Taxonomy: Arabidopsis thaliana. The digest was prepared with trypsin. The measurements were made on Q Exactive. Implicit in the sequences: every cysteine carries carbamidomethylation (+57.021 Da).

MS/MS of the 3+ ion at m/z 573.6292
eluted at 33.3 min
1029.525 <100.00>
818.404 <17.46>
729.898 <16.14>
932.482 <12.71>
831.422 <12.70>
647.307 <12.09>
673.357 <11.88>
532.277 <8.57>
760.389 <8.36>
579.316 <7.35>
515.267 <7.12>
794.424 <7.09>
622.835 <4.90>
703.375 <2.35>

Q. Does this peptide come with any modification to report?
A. The answer is no.

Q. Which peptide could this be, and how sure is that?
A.
1) MEITSKPTALDELDR: confident

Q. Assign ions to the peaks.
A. 532.277 y4; 647.307 y5; 760.389 y6; 831.422 y7; 932.482 y8; 1029.525 y9; 515.267 y9(2+); 579.316 y10(2+); 622.835 y11(2+); 673.357 y12(2+); 729.898 y13(2+); 794.424 y14(2+)